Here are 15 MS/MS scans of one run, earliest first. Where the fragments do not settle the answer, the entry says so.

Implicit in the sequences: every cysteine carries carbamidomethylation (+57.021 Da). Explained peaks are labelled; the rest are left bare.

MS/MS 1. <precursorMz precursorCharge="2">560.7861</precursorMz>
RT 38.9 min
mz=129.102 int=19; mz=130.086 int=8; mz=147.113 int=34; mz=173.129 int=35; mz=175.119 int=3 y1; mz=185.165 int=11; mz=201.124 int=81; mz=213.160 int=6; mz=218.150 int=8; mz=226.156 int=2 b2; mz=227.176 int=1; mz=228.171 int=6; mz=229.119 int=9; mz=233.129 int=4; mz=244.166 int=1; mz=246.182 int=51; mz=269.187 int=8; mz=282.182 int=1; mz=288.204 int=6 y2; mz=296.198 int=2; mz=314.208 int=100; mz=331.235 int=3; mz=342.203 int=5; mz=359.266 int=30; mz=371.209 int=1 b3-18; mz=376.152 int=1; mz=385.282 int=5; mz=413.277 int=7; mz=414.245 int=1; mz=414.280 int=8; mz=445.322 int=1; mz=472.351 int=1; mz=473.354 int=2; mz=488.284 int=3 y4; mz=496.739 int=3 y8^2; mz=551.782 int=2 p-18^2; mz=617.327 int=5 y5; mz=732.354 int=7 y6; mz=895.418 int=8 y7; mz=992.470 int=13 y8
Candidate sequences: {"KPYDEAEIR": 0.90}
Mods: none | Theoretical neutral mass: 1119.5560 Da | Source protein: ATP--cob(I)alamin adenosyltransferase (HMPREF0397_1337, D5RDQ2) | Protein positions: 743-751 | Observed mass: 1119.558 Da | Residues the ladder does not order: A6-E7

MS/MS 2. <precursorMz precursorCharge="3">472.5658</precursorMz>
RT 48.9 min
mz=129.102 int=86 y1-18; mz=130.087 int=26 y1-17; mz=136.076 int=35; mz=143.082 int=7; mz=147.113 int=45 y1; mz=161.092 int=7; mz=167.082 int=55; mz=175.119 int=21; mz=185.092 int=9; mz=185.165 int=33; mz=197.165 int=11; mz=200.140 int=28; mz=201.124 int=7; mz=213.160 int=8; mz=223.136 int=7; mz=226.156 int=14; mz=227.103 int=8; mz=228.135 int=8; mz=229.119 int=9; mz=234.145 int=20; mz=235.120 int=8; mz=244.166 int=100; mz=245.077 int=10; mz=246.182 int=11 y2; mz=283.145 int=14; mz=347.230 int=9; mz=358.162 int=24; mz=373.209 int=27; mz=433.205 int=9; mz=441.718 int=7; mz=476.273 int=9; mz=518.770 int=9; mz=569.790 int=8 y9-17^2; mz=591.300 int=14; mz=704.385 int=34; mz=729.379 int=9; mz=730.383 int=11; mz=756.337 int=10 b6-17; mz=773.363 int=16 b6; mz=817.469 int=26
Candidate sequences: {"EMQDRIEMHVK": 0.90}
Mods: none | Theoretical neutral mass: 1414.6697 Da | Source protein: Bifunctional adenosylcobalamin biosynthesis protein CobU (HMPREF0397_1589, D5REF4) | Protein positions: 43-53 | Observed mass: 1414.676 Da | Residues the ladder does not order: E1-I6, E7-H9
Probable co-eluting peptide: KLIDEISK, 2+, precursor 473.28. Ions: 234.15 -> y2 | 347.23 -> y3 | 476.27 -> y4 | 591.30 -> y5 | 704.39 -> y6 | 817.47 -> y7

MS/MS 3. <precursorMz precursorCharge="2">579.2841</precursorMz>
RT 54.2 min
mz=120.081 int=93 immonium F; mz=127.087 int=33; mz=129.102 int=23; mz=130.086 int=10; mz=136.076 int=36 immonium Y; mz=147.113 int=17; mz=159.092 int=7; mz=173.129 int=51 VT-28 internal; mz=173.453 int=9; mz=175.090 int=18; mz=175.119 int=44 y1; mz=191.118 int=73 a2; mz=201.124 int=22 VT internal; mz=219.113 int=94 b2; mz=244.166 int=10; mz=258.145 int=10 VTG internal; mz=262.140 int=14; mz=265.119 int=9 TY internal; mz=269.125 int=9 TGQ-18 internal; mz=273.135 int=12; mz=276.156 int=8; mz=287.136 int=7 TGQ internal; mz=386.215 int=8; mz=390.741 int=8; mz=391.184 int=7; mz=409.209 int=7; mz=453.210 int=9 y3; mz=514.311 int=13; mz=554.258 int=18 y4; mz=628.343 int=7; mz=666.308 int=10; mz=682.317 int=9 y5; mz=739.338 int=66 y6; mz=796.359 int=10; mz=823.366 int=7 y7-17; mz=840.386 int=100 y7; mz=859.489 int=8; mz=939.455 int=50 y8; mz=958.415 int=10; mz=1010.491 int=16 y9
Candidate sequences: {"FAVTGQTYDR": 0.99}
Mods: none | Theoretical neutral mass: 1156.5513 Da | Source protein: Adenylosuccinate lyase (purB, D5RBX9) | Protein positions: 229-238 | Observed mass: 1156.554 Da | Residues the ladder does not order: Y8-D9

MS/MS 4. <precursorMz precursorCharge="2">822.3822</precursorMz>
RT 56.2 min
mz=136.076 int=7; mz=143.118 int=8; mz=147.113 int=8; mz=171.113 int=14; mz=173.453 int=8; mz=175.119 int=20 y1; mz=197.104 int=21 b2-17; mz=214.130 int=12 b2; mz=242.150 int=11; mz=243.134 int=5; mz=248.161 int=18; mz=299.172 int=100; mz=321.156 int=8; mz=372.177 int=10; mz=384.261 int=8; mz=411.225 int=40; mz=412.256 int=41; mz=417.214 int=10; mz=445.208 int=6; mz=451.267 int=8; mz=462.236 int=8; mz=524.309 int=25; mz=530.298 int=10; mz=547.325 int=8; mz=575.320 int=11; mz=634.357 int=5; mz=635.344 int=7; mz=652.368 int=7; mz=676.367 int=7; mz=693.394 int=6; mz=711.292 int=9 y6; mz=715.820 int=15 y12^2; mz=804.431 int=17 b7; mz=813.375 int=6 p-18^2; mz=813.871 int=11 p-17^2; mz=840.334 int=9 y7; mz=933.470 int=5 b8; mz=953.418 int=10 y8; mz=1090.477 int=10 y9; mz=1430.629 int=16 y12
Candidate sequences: {"GRPGWHIECSAMSR": 0.90}
Mods: only the fixed ones | Theoretical neutral mass: 1642.7457 Da | Source protein: Cysteine--tRNA ligase (cysS, Q8RIK9) | Protein positions: 202-215 | Observed mass: 1642.750 Da | Residues the ladder does not order: G1-R2, P3-W5, C9-S13

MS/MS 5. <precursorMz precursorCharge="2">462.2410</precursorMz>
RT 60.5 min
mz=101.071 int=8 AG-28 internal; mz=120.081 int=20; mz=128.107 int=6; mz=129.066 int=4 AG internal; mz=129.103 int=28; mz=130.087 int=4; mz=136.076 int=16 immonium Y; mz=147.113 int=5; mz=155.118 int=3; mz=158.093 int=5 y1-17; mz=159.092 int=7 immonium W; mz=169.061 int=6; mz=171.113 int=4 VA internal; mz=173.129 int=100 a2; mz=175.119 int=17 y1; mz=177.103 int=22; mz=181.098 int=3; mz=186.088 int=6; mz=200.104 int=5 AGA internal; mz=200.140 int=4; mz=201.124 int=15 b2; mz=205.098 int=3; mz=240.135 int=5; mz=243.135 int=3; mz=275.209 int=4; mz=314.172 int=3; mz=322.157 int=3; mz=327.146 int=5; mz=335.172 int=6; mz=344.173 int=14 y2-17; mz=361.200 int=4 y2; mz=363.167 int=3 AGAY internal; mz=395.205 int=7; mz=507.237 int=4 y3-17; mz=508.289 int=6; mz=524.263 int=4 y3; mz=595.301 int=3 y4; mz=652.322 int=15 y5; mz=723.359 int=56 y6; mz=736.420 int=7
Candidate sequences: {"TVAGAYWR": 0.99}
Mods: none | Theoretical neutral mass: 922.4661 Da | Source protein: Threonine--tRNA ligase (thrS, Q8RFS6) | Protein positions: 181-188 | Observed mass: 922.467 Da | Residues the ladder does not order: T1-V2

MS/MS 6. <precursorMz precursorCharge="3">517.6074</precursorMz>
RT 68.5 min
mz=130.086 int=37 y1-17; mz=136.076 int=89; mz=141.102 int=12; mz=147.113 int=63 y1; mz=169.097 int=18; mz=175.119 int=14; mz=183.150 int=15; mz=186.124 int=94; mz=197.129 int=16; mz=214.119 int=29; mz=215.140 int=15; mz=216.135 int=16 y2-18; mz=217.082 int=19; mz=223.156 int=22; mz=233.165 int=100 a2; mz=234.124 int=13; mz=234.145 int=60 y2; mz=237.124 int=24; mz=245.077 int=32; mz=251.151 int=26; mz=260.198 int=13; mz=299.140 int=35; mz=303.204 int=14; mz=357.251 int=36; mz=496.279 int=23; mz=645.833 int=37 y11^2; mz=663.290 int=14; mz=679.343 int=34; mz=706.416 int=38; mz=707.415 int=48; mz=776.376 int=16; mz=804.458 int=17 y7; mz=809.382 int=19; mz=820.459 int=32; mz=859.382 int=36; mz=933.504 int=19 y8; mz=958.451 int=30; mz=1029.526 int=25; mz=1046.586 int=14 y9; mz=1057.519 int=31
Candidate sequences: {"FIDELETRDVVSK": 0.99}
Mods: none | Theoretical neutral mass: 1549.7988 Da | Source protein: Urocanate reductase (HMPREF0397_1462, D5RE27) | Protein positions: 401-413 | Observed mass: 1549.800 Da | Residues the ladder does not order: F1-I2, D3-E4, T7-V11

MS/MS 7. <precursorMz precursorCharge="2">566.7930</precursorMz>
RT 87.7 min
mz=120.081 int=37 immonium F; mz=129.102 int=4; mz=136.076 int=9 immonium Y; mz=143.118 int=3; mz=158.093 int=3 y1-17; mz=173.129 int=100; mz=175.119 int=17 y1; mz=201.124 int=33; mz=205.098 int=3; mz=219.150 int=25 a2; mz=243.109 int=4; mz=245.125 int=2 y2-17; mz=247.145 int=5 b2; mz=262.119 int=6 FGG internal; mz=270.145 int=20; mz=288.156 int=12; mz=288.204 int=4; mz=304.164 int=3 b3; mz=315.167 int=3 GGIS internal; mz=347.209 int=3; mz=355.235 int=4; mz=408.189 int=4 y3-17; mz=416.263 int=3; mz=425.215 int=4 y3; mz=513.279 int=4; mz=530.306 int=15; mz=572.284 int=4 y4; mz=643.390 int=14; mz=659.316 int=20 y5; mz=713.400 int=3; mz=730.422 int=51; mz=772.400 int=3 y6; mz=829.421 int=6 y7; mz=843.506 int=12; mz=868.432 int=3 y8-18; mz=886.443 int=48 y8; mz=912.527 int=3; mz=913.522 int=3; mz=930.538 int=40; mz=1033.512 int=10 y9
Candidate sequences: {"VFGGISFYSR": 0.99}
Mods: none | Theoretical neutral mass: 1131.5713 Da | Source protein: DNA 3'-5' helicase (pcrA, D5RAK1) | Protein positions: 374-383 | Observed mass: 1131.571 Da | Residues the ladder does not order: Y8-S9
Probable co-eluting peptide: SLSLSLNQLR, 2+, precursor 565.83. Ions: 201.12 -> b2 | 288.16 -> b3 | 288.20 -> y2 | 416.26 -> y3 | 530.31 -> y4 | 643.39 -> y5 | 730.42 -> y6 | 843.51 -> y7 | 930.54 -> y8

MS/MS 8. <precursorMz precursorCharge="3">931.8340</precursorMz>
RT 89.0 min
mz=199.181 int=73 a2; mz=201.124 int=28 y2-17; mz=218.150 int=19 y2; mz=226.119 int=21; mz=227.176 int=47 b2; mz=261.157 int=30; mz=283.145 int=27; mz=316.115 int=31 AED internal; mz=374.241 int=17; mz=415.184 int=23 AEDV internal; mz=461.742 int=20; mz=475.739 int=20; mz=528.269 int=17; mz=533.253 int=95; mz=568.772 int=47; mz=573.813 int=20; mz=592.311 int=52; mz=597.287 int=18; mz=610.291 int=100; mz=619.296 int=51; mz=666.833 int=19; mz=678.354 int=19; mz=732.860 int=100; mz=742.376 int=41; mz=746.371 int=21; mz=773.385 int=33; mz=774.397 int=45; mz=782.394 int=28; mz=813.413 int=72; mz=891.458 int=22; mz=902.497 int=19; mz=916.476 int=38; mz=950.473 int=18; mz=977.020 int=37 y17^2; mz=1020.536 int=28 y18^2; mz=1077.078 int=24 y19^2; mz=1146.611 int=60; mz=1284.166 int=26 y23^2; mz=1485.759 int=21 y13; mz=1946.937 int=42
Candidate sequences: {"IIAEDVLSPEIKPARENDTLEEIAK": 0.90}
Mods: none | Theoretical neutral mass: 2792.4808 Da | Source protein: CBS domain protein (HMPREF0397_1783, D5REZ8) | Protein positions: 163-187 | Observed mass: 2792.480 Da | Residues the ladder does not order: A3-V6, P9-K12, P13-I23, A24-K25

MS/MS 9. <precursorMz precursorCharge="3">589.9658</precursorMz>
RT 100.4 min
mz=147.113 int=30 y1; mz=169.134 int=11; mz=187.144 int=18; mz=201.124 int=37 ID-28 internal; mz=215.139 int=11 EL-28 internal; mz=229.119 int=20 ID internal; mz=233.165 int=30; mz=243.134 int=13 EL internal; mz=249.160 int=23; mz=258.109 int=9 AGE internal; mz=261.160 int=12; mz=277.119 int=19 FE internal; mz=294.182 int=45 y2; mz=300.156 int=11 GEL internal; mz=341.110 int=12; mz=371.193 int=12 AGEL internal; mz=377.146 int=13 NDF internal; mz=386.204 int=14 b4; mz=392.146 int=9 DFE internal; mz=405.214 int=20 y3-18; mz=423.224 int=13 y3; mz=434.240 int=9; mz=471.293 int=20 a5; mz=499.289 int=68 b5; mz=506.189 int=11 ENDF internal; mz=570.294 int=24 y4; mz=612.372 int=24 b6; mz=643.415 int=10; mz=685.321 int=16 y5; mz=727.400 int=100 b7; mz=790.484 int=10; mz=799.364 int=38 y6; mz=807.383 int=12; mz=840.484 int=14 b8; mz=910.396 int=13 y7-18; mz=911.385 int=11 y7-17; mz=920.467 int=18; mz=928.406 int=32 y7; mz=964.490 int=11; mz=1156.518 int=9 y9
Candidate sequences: {"KAGELIDIENDFEFK": 0.99}
Mods: none | Theoretical neutral mass: 1766.8727 Da | Source protein: Cytidylyltransferase (spsF, D5RFG0) | Protein positions: 284-298 | Observed mass: 1766.876 Da | Residues the ladder does not order: K1-E4

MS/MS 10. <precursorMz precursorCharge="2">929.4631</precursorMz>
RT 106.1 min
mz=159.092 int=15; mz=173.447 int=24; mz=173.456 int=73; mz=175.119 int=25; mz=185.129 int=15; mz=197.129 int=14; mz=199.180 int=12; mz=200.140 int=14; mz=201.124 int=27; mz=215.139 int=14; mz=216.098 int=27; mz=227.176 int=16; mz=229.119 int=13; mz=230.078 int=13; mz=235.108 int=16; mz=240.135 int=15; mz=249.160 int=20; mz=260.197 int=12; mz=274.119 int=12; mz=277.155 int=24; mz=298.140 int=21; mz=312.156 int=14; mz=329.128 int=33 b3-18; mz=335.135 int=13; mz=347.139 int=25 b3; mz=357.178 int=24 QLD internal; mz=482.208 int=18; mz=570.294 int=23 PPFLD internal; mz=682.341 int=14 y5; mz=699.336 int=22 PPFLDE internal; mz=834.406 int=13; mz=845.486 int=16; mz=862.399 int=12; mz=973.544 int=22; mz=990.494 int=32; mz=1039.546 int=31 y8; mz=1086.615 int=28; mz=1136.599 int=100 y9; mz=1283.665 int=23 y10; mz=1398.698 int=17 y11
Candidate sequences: {"MSQLDFPPFLDEYKK": 0.90}
Mods: none | Theoretical neutral mass: 1856.9019 Da | Source protein: AlgX/AlgJ SGNH hydrolase-like domain-containing protein (HMPREF0397_1937, D5RFF2) | Protein positions: 362-376 | Observed mass: 1856.912 Da | Residues the ladder does not order: M1-Q3, P8-L10, D11-K15

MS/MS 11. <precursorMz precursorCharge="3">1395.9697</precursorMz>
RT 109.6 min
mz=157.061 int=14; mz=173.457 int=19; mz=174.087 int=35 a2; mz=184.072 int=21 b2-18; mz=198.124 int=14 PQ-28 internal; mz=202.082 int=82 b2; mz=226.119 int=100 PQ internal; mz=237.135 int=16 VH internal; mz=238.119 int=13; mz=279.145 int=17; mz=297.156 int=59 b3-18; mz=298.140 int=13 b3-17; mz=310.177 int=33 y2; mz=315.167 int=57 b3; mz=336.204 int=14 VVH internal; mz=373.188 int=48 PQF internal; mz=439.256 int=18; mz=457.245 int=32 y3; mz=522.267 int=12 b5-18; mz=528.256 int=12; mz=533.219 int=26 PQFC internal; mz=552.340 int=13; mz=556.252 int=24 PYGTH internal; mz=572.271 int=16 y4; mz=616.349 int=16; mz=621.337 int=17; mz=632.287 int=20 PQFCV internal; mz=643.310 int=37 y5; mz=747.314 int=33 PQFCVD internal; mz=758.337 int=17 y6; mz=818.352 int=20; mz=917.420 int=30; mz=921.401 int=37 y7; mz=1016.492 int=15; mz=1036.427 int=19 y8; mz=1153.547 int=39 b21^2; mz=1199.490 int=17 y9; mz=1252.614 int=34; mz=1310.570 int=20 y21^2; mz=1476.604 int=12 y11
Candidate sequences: {"NSIPQFCVDAVVHVPYGTHPSQLYNYYDYDADFYK": 0.90}
Mods: only the fixed ones | Theoretical neutral mass: 4184.8891 Da | Source protein: Glutaconate CoA-transferase subunit A (gctA, D5RC25) | Protein positions: 229-263 | Observed mass: 4184.887 Da | Residues the ladder does not order: N1-S2, P4-V14, P15-S21, Q22-Y24, N25-Y26, Y34-K35

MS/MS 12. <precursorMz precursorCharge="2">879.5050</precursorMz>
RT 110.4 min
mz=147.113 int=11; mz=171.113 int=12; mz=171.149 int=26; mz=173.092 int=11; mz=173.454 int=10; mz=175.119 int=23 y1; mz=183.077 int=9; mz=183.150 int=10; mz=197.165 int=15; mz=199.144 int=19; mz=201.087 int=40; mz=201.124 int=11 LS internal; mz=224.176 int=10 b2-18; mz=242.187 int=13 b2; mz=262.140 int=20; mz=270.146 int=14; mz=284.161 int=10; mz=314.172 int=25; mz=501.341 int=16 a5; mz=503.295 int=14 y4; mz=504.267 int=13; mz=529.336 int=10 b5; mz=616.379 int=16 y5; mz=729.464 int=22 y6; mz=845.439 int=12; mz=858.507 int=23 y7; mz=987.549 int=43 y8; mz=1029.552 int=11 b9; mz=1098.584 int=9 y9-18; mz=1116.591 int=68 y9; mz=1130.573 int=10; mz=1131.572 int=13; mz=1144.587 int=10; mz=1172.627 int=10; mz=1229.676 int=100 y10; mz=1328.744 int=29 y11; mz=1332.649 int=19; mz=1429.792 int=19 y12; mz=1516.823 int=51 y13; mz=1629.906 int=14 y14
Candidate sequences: {"KLSTVLEEEILTNIR": 0.99}
Mods: none | Theoretical neutral mass: 1756.9935 Da | Source protein: Pyruvate, phosphate dikinase (ppdK, D5RDT8) | Protein positions: 55-69 | Observed mass: 1756.995 Da | Residues the ladder does not order: T12-I14
Probable co-eluting peptide: EALLGMDALNQVEIDK, 2+, precursor 879.95. Ions: 147.11 -> y1 | 201.09 -> b2 | 262.14 -> y2 | 314.17 -> b3 | 504.27 -> y4 | 845.44 -> y7 | 1144.59 -> y10 | 1332.65 -> y12

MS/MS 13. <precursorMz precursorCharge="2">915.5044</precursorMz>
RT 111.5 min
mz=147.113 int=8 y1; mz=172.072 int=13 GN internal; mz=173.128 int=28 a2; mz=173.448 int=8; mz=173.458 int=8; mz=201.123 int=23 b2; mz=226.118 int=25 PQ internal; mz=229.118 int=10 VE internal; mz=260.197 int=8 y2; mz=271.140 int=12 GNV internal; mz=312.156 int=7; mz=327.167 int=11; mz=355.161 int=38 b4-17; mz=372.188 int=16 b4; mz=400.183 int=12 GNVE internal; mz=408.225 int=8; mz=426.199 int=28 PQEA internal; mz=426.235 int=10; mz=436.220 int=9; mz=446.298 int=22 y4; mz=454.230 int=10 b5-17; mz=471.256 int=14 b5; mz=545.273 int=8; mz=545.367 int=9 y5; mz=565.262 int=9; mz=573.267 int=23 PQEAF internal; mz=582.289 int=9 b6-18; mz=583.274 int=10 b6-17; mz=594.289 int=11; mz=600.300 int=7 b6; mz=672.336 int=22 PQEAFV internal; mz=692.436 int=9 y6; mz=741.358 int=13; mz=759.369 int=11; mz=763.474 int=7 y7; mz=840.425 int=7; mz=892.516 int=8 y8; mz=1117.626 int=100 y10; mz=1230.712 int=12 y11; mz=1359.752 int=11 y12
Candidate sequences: {"SIGNVEIPQEAFVSVLK": 0.99}
Mods: none | Theoretical neutral mass: 1828.9935 Da | Source protein: Elongation factor 4 (lepA, Q8RFD1) | Protein positions: 585-601 | Observed mass: 1828.994 Da | Residues the ladder does not order: S1-I2, G3-N4, P8-Q9, S14-V15

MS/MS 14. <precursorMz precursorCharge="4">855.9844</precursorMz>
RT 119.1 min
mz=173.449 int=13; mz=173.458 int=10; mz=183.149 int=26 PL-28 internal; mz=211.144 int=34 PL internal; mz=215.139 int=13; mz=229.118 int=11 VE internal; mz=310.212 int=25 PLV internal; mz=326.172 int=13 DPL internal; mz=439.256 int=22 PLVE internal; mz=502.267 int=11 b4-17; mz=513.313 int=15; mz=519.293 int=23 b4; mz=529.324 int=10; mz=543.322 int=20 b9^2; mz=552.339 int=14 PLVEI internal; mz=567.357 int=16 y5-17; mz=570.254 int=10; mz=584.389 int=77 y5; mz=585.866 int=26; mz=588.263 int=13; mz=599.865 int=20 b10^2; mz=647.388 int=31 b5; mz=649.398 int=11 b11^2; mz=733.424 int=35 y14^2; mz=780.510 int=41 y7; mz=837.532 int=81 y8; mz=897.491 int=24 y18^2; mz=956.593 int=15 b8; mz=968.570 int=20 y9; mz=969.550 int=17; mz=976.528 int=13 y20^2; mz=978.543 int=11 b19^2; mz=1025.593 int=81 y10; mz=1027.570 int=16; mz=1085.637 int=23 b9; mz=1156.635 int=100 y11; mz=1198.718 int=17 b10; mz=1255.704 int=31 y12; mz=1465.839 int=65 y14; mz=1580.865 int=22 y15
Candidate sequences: {"KYNLKPLVEIVATGTGGVDPLVMGMGPVPAIRK": 0.99}
Mods: none | Theoretical neutral mass: 3419.9037 Da | Source protein: Acetyl-CoA C-acetyltransferase (atoB, D5RE94) | Protein positions: 267-299 | Observed mass: 3419.908 Da | Residues the ladder does not order: K1-L4, P6-V8, A12-T13, G14-T15, G16-V18, P20-L21, P27-V28, P29-K33

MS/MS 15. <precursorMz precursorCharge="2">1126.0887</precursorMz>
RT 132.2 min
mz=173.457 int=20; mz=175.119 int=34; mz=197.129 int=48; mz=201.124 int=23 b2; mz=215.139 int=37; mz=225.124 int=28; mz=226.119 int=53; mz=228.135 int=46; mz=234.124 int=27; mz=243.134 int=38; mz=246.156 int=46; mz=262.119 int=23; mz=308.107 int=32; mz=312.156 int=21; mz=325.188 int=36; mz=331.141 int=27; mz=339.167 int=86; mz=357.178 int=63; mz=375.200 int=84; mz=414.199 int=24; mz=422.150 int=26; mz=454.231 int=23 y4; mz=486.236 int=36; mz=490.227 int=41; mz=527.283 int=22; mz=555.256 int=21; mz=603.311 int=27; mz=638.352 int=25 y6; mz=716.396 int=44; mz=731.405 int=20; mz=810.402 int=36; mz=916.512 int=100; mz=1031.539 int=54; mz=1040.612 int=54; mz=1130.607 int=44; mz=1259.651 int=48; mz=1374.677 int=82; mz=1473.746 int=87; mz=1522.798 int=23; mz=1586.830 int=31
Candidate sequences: {"SLSDSELLEVENVVVALGYSK": 0.60}
Observed mass: 2250.163 Da
Probable co-eluting peptide: ELNFCIVDEVDSILIDEAR, 2+, precursor 1125.55. Ions: 175.12 -> y1 | 243.13 -> b2 | 246.16 -> y2 | 357.18 -> b3 | 375.20 -> y3 | 490.23 -> y4 | 603.31 -> y5 | 716.40 -> y6 | 916.51 -> y8 | 1031.54 -> y9 | 1130.61 -> y10 | 1259.65 -> y11 | 1374.68 -> y12 | 1473.75 -> y13 | 1586.83 -> y14

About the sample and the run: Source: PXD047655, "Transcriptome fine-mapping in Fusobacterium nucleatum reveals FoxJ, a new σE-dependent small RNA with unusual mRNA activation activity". Species: Fusobacterium nucleatum subsp. nucleatum ATCC 23726. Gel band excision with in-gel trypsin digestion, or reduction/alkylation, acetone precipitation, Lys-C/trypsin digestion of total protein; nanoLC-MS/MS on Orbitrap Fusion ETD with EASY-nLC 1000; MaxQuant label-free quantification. Experimental condition: strain: ATCC 23726; material: cells; genome: NZ_CP028109.1. Peptides were produced with trypsin as the protease. Instrument and fragmentation method: Orbitrap Fusion, HCD.